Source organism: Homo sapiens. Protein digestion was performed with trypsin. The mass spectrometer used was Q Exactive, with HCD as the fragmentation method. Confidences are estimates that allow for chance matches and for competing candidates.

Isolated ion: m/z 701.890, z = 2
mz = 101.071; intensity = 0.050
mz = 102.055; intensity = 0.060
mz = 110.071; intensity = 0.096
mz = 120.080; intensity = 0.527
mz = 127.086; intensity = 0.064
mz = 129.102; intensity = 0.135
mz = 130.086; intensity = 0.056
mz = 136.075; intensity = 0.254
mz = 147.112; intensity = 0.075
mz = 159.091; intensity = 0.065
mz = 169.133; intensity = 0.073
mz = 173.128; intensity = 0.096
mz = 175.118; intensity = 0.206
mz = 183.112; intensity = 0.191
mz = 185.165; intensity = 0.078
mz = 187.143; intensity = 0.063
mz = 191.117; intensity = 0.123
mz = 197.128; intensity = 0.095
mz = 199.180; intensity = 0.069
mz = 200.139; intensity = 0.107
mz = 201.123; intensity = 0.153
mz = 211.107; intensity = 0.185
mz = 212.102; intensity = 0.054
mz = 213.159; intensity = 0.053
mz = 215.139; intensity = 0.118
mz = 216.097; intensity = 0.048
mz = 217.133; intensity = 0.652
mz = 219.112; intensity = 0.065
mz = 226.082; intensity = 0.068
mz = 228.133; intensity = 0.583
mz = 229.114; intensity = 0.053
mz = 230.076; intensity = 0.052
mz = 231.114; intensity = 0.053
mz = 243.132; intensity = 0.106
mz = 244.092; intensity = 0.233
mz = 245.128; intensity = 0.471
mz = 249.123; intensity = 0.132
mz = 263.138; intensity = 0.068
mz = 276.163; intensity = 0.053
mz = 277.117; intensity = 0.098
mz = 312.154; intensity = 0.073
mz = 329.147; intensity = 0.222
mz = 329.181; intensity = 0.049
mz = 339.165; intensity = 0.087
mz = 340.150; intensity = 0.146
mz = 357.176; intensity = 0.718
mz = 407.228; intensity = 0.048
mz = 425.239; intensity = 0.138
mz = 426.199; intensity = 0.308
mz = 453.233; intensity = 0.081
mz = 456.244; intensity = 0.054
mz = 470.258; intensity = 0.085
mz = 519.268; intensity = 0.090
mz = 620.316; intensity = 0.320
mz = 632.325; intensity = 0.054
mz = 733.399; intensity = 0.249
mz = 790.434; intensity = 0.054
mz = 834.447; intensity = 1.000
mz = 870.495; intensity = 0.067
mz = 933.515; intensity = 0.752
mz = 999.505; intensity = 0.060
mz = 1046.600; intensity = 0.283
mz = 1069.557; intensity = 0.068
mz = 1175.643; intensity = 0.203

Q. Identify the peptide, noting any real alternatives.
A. LNELVTLTC(cam)LAR
Confidence: 0.99
Alternatives: none

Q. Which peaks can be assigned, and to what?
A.
  834.447 y7
  933.515 y8
  357.176 b3
  228.133 b2
  620.316 y5
  1046.600 y9
  733.399 y6
  244.092 internal NE
  175.118 y1
  1175.643 y10
  183.112 internal VT-H2O
  211.107 b2-NH3
  201.123 internal VT
  340.150 b3-NH3
  215.139 internal TL
  200.139 a2
  243.132 internal EL
  173.128 internal VT-CO
  197.128 internal TL-H2O
  519.268 y4
  339.165 b3-H2O
  470.258 b4
  453.233 b4-NH3
  185.165 internal LV-CO
  226.082 internal NE-H2O
  187.143 internal TL-CO
  102.055 immonium E
  456.244 internal NELV
  213.159 internal LV
  329.181 a3
  216.097 internal NE-CO

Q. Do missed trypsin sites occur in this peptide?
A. None were missed.

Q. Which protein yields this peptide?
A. Immunoglobulin alpha-2 heavy chain (P0DOX2), residues 344 to 355 (other genes whose proteins hold it: 2).

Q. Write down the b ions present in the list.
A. b2, b3 and b4.